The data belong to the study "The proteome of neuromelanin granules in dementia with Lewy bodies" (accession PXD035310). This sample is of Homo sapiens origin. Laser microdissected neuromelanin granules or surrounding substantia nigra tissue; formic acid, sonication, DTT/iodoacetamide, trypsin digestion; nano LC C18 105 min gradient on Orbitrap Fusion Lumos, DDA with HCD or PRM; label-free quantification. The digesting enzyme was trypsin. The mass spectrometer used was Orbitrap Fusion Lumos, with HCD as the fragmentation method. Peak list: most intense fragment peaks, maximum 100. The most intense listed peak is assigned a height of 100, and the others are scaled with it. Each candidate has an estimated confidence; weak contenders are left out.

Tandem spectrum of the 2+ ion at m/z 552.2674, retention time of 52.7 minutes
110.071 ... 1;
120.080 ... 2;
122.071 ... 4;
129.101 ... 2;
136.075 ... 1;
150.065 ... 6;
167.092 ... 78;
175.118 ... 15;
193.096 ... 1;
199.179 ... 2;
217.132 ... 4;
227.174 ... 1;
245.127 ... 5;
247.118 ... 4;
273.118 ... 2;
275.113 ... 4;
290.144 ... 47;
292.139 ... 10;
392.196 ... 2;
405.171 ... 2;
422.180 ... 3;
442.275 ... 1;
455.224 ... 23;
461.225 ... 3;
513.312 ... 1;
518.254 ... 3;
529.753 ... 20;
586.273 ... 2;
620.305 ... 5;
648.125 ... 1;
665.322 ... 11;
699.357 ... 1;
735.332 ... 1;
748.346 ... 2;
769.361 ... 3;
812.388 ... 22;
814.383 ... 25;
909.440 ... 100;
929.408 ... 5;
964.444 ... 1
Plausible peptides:
1. H(cam)PFFLDDR	0.50
2. (cam)-HPFFLDDR	0.40
The peaks do not settle the modification site.
Organism: Homo sapiens
Neutral mass: 1102.520 Da
Explained peaks for the leading candidate: y7 909.44, a1 167.09, y2 290.14, b6 814.38, y7++ 455.22, y6 812.39, y1 175.12, y5 665.32, b2 292.14, PFFLD internal 620.31, b7 929.41, PF internal 245.13, PF-CO internal 217.13, y4 518.25, y3 405.17, PFF internal 392.20, imm(F) 120.08, b4 586.27, y2-NH3 273.12, b5 699.36, imm(H) 110.07, PFFLDD internal 735.33